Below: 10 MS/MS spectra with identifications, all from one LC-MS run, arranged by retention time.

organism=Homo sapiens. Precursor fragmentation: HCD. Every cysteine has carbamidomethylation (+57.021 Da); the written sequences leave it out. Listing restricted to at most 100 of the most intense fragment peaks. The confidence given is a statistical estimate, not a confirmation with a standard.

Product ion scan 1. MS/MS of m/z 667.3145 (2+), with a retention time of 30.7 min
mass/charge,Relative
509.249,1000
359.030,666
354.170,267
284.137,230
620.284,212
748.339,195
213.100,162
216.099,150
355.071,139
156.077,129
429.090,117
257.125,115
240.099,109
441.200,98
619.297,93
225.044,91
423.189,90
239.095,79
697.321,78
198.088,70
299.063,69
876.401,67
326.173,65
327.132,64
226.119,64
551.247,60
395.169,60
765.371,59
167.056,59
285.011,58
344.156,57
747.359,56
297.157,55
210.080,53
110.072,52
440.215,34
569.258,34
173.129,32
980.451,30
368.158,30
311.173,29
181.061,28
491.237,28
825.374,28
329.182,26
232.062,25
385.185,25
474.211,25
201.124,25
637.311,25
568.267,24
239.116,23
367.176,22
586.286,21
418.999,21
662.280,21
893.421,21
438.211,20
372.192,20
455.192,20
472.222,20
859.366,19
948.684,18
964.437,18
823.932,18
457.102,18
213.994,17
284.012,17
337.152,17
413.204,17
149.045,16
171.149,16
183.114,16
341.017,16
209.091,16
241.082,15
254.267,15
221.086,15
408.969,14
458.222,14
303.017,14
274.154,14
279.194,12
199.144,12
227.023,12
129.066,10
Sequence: (-17.03)-QELSQQQPQAGH (very strong)
Precursor error: +6.4 ppm
Source protein: E3 ubiquitin-protein ligase SMURF2 (SMURF2, Q9HAU4)
Interpreted peaks: y_5 (509.249), b_3 (354.170), y_3 (284.137), y_6-NH3 (620.284), y_7-NH3 (748.339), y_2 (213.100), internal SQ (216.099), y_1 (156.077), internal QQ (257.125), b_4 (441.200), b_4-H2O (423.189), b_6 (697.321), internal SQ-H2O (198.088), y_8-NH3 (876.401), a_3 (326.173), internal QP (226.119), b_5-H2O (551.247), y_4-NH3 (395.169), y_7 (765.371), internal SQQ (344.156), internal PQA (297.157), imm. H (110.072), b_5 (569.258), internal LS-CO (173.129), y_9 (980.451), internal LSQ-H2O (311.173), b_7 (825.374), internal LSQ (329.182), internal QQQ (385.185), internal LS (201.124), y_6 (637.311), y_8 (893.421), a_4 (413.204), internal LS-H2O (183.114), b_2 (241.082), internal AG (129.066)

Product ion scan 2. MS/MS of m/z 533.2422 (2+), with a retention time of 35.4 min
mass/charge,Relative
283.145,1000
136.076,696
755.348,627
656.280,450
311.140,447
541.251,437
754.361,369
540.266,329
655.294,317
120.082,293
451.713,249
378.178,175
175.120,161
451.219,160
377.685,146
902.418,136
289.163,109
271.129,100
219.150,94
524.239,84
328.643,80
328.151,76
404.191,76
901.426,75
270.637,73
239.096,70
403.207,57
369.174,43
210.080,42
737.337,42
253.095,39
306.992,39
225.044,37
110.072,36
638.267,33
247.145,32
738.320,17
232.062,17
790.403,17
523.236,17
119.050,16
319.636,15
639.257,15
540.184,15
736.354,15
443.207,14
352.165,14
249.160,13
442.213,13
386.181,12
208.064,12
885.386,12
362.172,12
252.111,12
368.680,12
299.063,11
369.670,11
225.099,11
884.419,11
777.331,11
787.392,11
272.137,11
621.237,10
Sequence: YFVDHN(+0.98)NR (very strong)
Precursor error: +2.1 ppm
Interpreted peaks: a_2 (283.145), imm. Y (136.076), y_6 (755.348), y_5 (656.280), b_2 (311.140), y_4 (541.251), imm. F (120.082), y_7 2+ (451.713), y_6 2+ (378.178), y_1 (175.120), y_7 (902.418), y_2 (289.163), y_4 2+ (271.129), internal FV-CO (219.150), precursor-H2O 2+ (524.239), y_5 2+ (328.643), y_3 (404.191), y_6-H2O 2+ (369.174), y_6-H2O (737.337), internal DH (253.095), imm. H (110.072), y_5-H2O (638.267), internal FV (247.145), y_6-NH3 (738.320), y_4-H2O (523.236), y_5-H2O 2+ (319.636), y_5-NH3 (639.257), internal VDH (352.165), y_3-H2O (386.181), y_7-NH3 (885.386), internal FVD (362.172), internal DH-CO (225.099), b_6 (777.331), y_2-NH3 (272.137)

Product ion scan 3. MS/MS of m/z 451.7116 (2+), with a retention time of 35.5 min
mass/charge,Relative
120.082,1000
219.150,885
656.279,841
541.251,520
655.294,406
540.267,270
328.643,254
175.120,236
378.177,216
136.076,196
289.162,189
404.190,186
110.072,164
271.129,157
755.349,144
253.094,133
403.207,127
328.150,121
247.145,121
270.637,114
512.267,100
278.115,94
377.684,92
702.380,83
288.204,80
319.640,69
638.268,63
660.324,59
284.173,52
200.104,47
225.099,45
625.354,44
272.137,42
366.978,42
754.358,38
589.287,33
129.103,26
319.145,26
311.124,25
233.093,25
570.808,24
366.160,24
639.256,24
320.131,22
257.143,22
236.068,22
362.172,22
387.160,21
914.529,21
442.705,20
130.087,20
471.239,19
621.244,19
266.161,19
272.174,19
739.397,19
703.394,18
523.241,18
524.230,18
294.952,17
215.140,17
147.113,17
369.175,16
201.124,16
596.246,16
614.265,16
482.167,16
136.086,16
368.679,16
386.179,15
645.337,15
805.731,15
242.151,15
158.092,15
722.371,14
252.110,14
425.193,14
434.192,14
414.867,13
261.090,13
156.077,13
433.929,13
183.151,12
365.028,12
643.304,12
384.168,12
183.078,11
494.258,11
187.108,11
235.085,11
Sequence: FVDHN(+0.98)NR (very strong)
Precursor error: +4.9 ppm
Interpreted peaks: imm. F (120.082), a_2 (219.150), y_5 (656.279), y_4 (541.251), y_5 2+ (328.643), y_1 (175.120), y_6 2+ (378.177), y_2 (289.162), y_3 (404.190), imm. H (110.072), y_4 2+ (271.129), y_6 (755.349), internal DH (253.094), b_2 (247.145), y_5-H2O 2+ (319.640), y_5-H2O (638.268), internal DH-CO (225.099), y_2-NH3 (272.137), y_5-NH3 (639.256), y_5-NH3 2+ (320.131), b_3 (362.172), y_3-NH3 (387.160), precursor-H2O 2+ (442.705), y_4-H2O (523.241), y_6-H2O 2+ (369.175), b_5-H2O (596.246), b_5 (614.265), internal DHN(+0.98)N (482.167), y_3-H2O (386.179), y_1-NH3 (158.092)

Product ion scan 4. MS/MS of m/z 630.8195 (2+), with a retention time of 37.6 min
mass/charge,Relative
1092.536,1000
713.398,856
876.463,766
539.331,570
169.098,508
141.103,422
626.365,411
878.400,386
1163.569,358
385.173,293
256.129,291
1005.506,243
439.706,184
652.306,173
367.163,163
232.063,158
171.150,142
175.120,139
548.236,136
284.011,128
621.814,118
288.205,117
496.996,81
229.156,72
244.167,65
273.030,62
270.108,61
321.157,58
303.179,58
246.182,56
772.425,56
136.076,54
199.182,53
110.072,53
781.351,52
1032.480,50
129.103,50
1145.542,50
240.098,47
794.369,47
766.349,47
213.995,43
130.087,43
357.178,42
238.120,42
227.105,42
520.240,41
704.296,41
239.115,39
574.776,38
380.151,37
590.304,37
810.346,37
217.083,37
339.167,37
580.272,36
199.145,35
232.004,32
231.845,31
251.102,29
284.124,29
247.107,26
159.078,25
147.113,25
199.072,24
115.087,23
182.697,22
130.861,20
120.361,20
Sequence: PASEYSSPGRPL (very strong)
Precursor error: +7.8 ppm
Source protein: E3 ubiquitin-protein ligase SMURF2 (SMURF2, Q9HAU4)
Interpreted peaks: y_10 (1092.536), y_7 (713.398), y_8 (876.463), y_5 (539.331), b_2 (169.098), a_2 (141.103), y_6 (626.365), y_11 (1163.569), b_4 (385.173), b_3 (256.129), y_9 (1005.506), b_4-H2O (367.163), b_5 (548.236), precursor-H2O 2+ (621.814), y_2 (229.156), imm. Y (136.076), b_10 (1032.480), a_4 (357.178), b_3-H2O (238.120), a_5 (520.240), b_7-H2O (704.296), internal SE (217.083), internal YS (251.102), internal AS (159.078), internal SE-H2O (199.072)

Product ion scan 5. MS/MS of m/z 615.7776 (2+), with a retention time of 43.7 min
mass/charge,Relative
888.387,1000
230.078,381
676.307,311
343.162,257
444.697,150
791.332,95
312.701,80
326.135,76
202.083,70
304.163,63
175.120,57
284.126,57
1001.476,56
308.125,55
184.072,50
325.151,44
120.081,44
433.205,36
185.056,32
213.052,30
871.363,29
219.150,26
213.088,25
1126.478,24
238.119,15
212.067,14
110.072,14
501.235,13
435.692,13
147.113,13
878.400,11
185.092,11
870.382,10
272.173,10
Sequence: NDLPDGWEER (very strong)
Precursor error: +7.6 ppm
Source protein: E3 ubiquitin-protein ligase SMURF2 (SMURF2, Q9HAU4)
Interpreted peaks: y_7 (888.387), b_2 (230.078), y_5 (676.307), b_3 (343.162), y_7 2+ (444.697), y_6 (791.332), b_3-NH3 (326.135), a_2 (202.083), y_2 (304.163), y_1 (175.120), y_8 (1001.476), b_3-H2O (325.151), y_3 (433.205), b_2-NH3 (213.052), y_7-NH3 (871.363), internal PD (213.088), b_2-H2O (212.067), y_8 2+ (501.235), y_7-H2O 2+ (435.692), internal PD-CO (185.092), y_7-H2O (870.382)

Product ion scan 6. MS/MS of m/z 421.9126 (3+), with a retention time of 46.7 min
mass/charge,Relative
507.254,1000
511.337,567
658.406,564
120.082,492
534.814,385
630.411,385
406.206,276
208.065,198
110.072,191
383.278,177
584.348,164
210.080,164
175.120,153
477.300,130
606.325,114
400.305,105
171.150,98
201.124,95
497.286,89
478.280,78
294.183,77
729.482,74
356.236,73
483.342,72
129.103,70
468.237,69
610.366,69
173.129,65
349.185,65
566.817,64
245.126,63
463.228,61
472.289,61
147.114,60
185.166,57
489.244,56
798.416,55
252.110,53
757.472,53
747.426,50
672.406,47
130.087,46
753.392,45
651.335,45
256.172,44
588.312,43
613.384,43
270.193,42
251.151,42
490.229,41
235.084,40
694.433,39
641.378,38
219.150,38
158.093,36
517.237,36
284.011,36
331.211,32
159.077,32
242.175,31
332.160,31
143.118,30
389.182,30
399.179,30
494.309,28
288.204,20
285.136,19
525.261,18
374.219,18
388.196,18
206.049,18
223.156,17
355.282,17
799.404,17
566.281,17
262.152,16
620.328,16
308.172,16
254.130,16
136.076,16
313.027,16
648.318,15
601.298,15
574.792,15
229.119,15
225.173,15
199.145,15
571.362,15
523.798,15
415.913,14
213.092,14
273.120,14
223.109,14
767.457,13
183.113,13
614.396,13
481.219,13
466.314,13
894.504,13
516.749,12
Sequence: RLLQFVTGSSR (very strong)
Precursor error: +5.1 ppm
Source protein: E3 ubiquitin-protein ligase SMURF2 (SMURF2, Q9HAU4)
Interpreted peaks: y_5 (507.254), b_4 (511.337), b_5 (658.406), imm. F (120.082), a_5 (630.411), y_4 (406.206), b_3 (383.278), y_1 (175.120), y_6 (606.325), internal VT (201.124), a_6 (729.482), a_4 (483.342), internal VT-CO (173.129), y_3 (349.185), y_2-NH3 (245.126), y_5-H2O (489.244), b_6 (757.472), y_7 (753.392), b_4 2+ (256.172), y_6-H2O (588.312), b_2 (270.193), y_5-NH3 (490.229), b_5-NH3 (641.378), y_1-NH3 (158.093), internal TG (159.077), y_3-NH3 (332.160), y_4-NH3 (389.182), b_4-NH3 (494.309), y_4-H2O (388.196), a_3 (355.282), y_2 (262.152), y_5 2+ (254.130), precursor-H2O 3+ (415.913), internal VT-H2O (183.113)

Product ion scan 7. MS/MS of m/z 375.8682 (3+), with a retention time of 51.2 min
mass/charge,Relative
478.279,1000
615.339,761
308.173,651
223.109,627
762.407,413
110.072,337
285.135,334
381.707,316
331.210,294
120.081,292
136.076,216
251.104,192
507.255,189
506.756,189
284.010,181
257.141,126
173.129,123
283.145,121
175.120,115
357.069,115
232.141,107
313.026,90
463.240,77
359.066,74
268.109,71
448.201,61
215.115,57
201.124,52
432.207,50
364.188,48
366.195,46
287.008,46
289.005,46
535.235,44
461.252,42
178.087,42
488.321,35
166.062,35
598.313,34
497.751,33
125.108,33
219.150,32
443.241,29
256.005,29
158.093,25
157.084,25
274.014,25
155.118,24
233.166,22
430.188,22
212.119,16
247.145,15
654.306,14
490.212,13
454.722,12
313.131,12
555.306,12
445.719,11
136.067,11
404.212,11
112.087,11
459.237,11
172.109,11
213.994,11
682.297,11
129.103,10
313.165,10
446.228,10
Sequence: LSYFHFVGR (very strong)
Precursor error: +5.4 ppm
Interpreted peaks: y_4 (478.279), y_5 (615.339), y_5 2+ (308.173), internal SY-CO (223.109), y_6 (762.407), imm. H (110.072), internal FH (285.135), y_6 2+ (381.707), y_3 (331.210), imm. F (120.081), imm. Y (136.076), internal SY (251.104), y_8 2+ isotope (507.255), y_8 2+ (506.756), internal FH-CO (257.141), a_2 (173.129), y_1 (175.120), y_2 (232.141), y_7 2+ (463.240), internal YFH (448.201), y_2-NH3 (215.115), b_2 (201.124), internal FHF (432.207), b_3 (364.188), internal SYFH (535.235), y_4-NH3 (461.252), y_5-NH3 (598.313), y_8-H2O 2+ (497.751), internal FV-CO (219.150), y_1-NH3 (158.093), internal FV (247.145), y_7-NH3 2+ (454.722), imm. R-NH3 (112.087)

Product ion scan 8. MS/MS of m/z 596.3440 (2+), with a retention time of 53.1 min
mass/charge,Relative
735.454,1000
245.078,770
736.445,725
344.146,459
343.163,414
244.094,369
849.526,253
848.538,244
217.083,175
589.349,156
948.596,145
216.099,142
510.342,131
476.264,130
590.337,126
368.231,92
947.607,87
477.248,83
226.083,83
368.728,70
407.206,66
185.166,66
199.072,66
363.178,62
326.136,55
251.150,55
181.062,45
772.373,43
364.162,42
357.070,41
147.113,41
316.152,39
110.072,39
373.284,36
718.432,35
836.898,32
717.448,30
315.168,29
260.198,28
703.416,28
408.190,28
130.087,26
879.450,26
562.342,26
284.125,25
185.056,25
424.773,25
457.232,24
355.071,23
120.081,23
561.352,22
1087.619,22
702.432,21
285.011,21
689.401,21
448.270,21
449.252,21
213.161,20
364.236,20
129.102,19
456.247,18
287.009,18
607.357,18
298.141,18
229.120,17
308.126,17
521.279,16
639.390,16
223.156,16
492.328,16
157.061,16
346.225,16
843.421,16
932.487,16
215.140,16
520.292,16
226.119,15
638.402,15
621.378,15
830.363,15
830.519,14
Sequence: N(+0.98)EVIPQHLLK (very strong)
Precursor error: +6.3 ppm
Source protein: E3 ubiquitin-protein ligase SMURF2 (SMURF2, Q9HAU4)
Interpreted peaks: y_6 (735.454), b_2 (245.078), b_3 (344.146), y_7 (848.538), a_2 (217.083), internal PQHLL (589.349), y_4 (510.342), internal IPQH (476.264), y_6 2+ (368.231), y_8 (947.607), internal VI-CO (185.166), internal PQH (363.178), b_3-H2O (326.136), internal HL (251.150), y_1 (147.113), a_3 (316.152), imm. H (110.072), y_3 (373.284), y_6-NH3 (718.432), y_2 (260.198), y_1-NH3 (130.087), y_7 2+ (424.773), b_4 (457.232), internal VI (213.161), internal HLL (364.236), y_1-H2O (129.102), internal EV (229.120), internal HL-CO (223.156), y_4-H2O (492.328), b_8 (932.487), internal PQ (226.119), y_5 (638.402), y_5-NH3 (621.378)

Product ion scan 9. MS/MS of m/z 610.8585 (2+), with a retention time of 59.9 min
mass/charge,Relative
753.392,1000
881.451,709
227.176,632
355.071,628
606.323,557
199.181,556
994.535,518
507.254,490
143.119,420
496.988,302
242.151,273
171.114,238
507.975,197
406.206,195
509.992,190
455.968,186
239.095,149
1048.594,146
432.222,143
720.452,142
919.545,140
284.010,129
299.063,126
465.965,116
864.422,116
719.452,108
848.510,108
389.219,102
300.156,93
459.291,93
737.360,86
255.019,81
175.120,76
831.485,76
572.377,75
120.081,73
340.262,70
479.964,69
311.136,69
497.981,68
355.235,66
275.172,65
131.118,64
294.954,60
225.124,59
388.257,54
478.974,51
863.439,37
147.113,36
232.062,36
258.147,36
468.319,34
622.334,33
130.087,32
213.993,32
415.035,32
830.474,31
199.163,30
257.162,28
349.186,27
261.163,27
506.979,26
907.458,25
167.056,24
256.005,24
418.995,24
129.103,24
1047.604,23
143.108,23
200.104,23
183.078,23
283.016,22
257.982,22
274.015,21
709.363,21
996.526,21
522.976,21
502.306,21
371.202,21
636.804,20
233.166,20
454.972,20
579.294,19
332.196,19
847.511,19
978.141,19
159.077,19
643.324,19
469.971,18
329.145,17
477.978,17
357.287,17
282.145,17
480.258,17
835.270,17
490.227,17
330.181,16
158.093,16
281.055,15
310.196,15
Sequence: LLLQFVTGSSR (very strong)
Precursor error: +8.2 ppm
Source protein: E3 ubiquitin-protein ligase HACE1 (HACE1, Q8IYU2)
Interpreted peaks: y_7 (753.392), y_8 (881.451), b_2 (227.176), y_6 (606.323), a_2 (199.181), y_9 (994.535), y_5 (507.254), internal LQ (242.151), y_4 (406.206), y_8-H2O 2+ (432.222), y_8-NH3 (864.422), internal LQF (389.219), y_1 (175.120), imm. F (120.081), b_3 (340.262), internal LLQ (355.235), y_8-H2O (863.439), internal VTG (258.147), b_4 (468.319), y_3 (349.186), internal LLQF (502.306), internal TG (159.077), y_5-NH3 (490.227), y_1-NH3 (158.093)
Likely co-fragmented peptide: GIEAQFLALQK (2+), giving y_1 (147.113), b_2 (171.114), y_2 (275.172), b_3 (300.156), y_3 (388.257), y_4 (459.291), y_5 (572.377), y_6 (719.452), y_7 (847.511)

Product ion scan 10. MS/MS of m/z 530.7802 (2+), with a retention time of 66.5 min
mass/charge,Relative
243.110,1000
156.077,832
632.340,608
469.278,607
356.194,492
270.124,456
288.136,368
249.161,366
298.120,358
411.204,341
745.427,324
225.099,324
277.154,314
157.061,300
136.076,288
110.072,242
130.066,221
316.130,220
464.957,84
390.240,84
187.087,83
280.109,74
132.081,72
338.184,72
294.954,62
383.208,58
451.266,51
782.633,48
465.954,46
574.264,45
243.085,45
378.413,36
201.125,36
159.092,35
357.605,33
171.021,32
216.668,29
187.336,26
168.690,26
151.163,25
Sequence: EWLYLLSH (very strong)
Precursor error: +6.5 ppm
Source protein: E3 ubiquitin-protein ligase SMURF2 (SMURF2, Q9HAU4)
Interpreted peaks: y_2 (243.110), y_1 (156.077), y_5 (632.340), y_4 (469.278), y_3 (356.194), a_2 (288.136), internal LY-CO (249.161), b_2-H2O (298.120), b_3-H2O (411.204), y_6 (745.427), y_2-H2O (225.099), internal LY (277.154), imm. Y (136.076), imm. H (110.072), b_2 (316.130), internal LYL (390.240), y_3-H2O (338.184), y_4-H2O (451.266), b_4-H2O (574.264), internal LS (201.125), imm. W (159.092)